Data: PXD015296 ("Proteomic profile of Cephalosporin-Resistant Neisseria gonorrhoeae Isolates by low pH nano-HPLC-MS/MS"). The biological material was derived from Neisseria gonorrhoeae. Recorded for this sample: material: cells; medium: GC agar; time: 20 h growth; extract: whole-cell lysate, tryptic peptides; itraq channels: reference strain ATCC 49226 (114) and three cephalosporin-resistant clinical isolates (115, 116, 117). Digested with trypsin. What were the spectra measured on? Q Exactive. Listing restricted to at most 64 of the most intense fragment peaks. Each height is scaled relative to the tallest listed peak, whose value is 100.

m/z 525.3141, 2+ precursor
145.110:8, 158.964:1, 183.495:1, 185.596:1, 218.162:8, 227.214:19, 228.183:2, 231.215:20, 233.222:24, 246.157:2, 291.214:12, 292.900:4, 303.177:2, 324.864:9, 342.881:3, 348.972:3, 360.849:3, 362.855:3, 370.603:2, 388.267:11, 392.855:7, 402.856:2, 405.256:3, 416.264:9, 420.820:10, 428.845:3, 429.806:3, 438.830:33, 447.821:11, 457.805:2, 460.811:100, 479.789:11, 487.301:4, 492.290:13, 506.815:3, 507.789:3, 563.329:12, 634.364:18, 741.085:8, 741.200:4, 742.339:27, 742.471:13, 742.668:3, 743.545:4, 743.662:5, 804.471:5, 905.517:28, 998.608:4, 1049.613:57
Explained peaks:
| m/z | ion |
|---|---|
| 291.214 | y1 +K[iTRAQ4plex] |
| 405.256 | y2 +N |
| 492.290 | y3 +S |
| 563.329 | y4 +A |
| 634.364 | y5 +A |
| 804.471 | y7 +GL |
| 246.157 | b1 +[iTRAQ4plex]-T |
| 303.177 | b2 +G |
| 416.264 | b3 +L |
| 487.301 | b4 +A |
| 218.162 | a1 |
| 388.267 | a3 |
| 1049.613 | precursor |
| 145.110 | intact tag |
Candidate peptides:
#1 [iTRAQ4plex]-TGLAASNK[iTRAQ4plex], secure
Cleavages seen: 7 of 7; Protein match: Tyrosine--tRNA ligase (tyrS, Q5FAF7); Protein's organism: Neisseria gonorrhoeae; Neutral mass: 1048.614 Da; Stretches of unproven order: none